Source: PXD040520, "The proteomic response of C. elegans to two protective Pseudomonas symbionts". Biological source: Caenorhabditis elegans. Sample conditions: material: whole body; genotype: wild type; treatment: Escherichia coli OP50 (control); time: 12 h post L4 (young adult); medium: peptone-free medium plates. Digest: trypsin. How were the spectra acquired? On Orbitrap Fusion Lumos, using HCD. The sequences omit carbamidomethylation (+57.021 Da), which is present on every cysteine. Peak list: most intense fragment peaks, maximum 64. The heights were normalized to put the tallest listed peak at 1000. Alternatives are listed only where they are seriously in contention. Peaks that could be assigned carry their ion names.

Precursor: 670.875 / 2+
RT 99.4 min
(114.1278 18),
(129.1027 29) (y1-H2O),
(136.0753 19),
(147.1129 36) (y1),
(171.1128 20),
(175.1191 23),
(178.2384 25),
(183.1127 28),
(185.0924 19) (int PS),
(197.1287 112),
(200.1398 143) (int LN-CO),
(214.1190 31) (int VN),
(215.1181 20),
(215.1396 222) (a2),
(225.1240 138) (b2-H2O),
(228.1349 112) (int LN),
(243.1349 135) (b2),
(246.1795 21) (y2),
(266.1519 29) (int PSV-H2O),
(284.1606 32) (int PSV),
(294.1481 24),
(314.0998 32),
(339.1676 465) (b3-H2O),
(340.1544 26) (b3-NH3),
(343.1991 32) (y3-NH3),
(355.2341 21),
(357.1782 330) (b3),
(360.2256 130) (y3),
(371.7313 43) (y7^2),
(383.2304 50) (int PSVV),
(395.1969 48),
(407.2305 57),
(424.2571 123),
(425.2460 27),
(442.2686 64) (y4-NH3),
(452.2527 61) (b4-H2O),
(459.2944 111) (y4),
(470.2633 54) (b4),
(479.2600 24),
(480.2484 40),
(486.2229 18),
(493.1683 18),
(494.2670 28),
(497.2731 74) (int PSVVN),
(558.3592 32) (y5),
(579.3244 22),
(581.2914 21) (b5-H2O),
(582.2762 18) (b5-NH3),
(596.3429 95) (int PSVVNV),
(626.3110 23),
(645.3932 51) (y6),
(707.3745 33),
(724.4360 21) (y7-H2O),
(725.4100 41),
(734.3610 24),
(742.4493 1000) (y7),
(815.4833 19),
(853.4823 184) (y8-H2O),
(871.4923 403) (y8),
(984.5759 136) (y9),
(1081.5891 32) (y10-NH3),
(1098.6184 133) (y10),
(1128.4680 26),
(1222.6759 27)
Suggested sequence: ELNIEPSVVNVK, near certain, 99%
Modified residues: none
Chemical formula: C59H101N15O20
Monoisotopic mass: 1339.7347 Da
Share of listed intensity explained: 83%
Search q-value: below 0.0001
Protein match: Acetyl-CoA C-acetyltransferase (CELE_T02G5.7, Q22101)
Species: Caenorhabditis elegans
Residues the ladder does not order: E1-L2